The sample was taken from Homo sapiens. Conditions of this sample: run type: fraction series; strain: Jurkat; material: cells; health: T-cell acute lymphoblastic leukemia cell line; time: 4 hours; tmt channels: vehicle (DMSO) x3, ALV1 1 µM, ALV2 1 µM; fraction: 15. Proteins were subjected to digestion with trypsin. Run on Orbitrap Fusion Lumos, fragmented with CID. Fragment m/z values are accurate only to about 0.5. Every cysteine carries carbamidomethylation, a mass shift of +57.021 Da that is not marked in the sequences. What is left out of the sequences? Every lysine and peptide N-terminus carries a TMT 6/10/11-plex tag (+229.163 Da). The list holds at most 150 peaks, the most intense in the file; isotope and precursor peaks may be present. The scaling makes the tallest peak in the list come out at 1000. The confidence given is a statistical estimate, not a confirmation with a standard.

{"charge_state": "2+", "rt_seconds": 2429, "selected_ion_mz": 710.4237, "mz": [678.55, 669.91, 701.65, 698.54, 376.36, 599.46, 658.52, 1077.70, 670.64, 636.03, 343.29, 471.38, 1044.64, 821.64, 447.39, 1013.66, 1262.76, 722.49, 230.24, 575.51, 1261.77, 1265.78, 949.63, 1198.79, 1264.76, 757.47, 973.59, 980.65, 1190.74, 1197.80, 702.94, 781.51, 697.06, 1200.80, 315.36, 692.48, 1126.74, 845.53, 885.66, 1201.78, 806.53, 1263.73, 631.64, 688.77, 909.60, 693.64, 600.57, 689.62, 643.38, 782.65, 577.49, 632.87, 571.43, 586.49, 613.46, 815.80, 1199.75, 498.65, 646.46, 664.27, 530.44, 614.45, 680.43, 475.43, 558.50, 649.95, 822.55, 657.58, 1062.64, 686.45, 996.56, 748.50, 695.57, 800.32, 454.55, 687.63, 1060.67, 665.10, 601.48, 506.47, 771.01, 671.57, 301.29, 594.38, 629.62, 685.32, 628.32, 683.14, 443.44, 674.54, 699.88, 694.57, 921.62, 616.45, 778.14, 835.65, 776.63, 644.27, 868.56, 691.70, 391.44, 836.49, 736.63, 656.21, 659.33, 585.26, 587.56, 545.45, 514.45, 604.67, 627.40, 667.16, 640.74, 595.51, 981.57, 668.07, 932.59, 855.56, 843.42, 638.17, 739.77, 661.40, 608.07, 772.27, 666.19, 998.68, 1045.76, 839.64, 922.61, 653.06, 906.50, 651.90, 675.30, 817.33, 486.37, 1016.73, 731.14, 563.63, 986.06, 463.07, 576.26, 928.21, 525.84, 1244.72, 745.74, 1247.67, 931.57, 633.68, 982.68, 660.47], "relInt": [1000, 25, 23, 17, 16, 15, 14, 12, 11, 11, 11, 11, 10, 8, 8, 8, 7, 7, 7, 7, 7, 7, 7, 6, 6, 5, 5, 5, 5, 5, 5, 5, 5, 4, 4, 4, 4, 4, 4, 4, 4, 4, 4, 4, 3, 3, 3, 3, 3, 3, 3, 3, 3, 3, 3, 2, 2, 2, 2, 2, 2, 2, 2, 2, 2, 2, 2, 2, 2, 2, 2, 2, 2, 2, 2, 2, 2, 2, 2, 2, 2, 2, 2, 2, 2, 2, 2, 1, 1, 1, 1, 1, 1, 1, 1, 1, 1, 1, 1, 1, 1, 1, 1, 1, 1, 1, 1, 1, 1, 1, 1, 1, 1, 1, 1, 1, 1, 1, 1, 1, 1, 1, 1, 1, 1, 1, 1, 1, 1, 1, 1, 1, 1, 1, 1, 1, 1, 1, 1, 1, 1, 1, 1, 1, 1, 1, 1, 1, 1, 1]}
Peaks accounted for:
parent-H2O++	701.65
Putative IDs: {"LQQVM[Oxidation]QAK": "fairly high"}
Mods: oxidation on M5
Error: +0.5 ppm
Matched intensity: 2%
Bond coverage: 0 of 7
Protein match: Protein polybromo-1 (PBRM1, Q86U86)
Location: 476-483
Taxon: Homo sapiens